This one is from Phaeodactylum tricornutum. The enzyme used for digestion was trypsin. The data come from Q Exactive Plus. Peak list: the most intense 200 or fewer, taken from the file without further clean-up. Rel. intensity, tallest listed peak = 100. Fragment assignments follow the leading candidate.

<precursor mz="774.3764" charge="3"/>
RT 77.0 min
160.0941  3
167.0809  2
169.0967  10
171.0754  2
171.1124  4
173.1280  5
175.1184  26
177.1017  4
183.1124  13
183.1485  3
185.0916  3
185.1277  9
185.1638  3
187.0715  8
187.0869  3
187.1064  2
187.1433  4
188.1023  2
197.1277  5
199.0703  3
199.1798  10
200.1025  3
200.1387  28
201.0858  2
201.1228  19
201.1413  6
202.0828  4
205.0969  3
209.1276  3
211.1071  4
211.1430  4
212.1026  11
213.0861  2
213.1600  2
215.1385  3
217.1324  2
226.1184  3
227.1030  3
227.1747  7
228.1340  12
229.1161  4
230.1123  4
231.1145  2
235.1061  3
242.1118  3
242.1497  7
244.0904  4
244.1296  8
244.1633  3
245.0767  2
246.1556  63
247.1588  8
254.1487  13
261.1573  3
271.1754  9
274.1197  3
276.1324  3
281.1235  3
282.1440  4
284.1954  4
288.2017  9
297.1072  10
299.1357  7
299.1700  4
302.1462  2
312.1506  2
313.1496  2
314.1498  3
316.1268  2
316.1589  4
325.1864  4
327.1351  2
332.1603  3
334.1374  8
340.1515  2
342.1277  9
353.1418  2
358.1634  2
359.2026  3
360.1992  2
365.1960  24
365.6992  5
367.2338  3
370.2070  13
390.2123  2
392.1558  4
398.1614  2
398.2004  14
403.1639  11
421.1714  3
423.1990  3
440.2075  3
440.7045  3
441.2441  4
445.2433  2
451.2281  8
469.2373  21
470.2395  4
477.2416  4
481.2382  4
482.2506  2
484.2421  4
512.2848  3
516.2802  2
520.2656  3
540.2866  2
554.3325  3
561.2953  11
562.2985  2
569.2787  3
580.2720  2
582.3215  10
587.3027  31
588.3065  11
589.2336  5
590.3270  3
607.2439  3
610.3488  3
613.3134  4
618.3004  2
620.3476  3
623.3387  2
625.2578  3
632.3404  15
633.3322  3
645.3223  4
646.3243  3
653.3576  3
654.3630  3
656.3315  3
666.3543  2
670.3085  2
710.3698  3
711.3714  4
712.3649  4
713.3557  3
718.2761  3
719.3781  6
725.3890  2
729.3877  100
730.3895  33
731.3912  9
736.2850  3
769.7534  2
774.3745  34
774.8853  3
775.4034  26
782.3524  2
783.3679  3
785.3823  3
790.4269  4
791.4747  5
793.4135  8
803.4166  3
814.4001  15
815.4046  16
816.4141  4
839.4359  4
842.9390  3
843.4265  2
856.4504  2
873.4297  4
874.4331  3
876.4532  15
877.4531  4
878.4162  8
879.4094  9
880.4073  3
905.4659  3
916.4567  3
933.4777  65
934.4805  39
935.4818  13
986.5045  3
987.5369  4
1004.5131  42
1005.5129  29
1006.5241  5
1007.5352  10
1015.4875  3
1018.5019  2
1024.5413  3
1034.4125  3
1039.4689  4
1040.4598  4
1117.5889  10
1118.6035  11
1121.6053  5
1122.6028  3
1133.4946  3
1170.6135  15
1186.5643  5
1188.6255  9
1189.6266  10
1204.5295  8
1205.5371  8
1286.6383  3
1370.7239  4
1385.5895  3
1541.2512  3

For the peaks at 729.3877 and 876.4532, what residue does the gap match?
Measured gap 147.0655 versus residue mass 147.0684: a match to phenylalanine (F).

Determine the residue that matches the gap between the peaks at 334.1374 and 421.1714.
Gap 87.0340: serine (S), residue mass 87.0320.

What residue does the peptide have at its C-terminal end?
R, that is, arginine.

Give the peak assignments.
y1 at 175.1184, y2 at 246.1556, y5 at 561.2953, y6 at 632.3404, y7 at 729.3877, y7^2 at 365.1960, y8 at 876.4532, y9 at 933.4777, y10 at 1004.5131, y11 at 1117.5889, y12 at 1188.6255, y17^2 at 793.4135, b2 at 187.0715, b3 at 334.1374, b4 at 421.1714, b5 at 607.2439, b6 at 736.2850, b10 at 1034.4125, b11 at 1133.4946, b12 at 1204.5295, y7-H2O at 711.3714, y7-NH3 at 712.3649, y9-NH3 at 916.4567, y10-H2O at 986.5045, y12-H2O at 1170.6135, b3-H2O at 316.1268, b4-H2O at 403.1639, b5-H2O at 589.2336, b6-H2O at 718.2761, precursor^3 at 774.3745, int. PA at 169.0967, int. VA at 171.1124, int. SL-CO at 173.1280, int. GF-CO at 177.1017, int. SL-H2O at 183.1124, int. AI at 185.1277, int. SL at 201.1228, int. GSG at 202.0828, int. GF at 205.0969, int. SGV-H2O at 226.1184, int. EP at 227.1030, int. GVA at 228.1340, int. LD at 229.1161, int. FS at 235.1061, int. PGS at 242.1118, int. IAG at 242.1497, int. SGV at 244.1296, int. SW at 274.1197, int. AGF at 276.1324, int. VAI at 284.1954, int. PGSG at 299.1357, int. GFP at 302.1462, int. PGSGV at 398.2004, int. PGSGVA at 469.2373, int. PASLD at 484.2421, y2 isotope at 247.1588, y7^2 isotope at 365.6992, int. PGSGVA isotope at 470.2395, y5 isotope at 562.2985, y7 isotope at 730.3895, y7 2nd isotope at 731.3912, y8 isotope at 877.4531, y9 isotope at 934.4805, y9 2nd isotope at 935.4818, y10 isotope at 1005.5129, y10 2nd isotope at 1006.5241, y12 isotope at 1189.6266, b12 isotope at 1205.5371

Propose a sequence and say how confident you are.
* ADFSWEPGSGVAIAGFPASLDAR, very strong, 99%

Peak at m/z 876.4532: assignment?
The peak at m/z 876.4532 is y8: the last 8 residues (FPASLDAR), charge 1+.

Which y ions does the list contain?
y1, y2, y5, y6, y7, y8, y9, y10, y11, y12 and y17.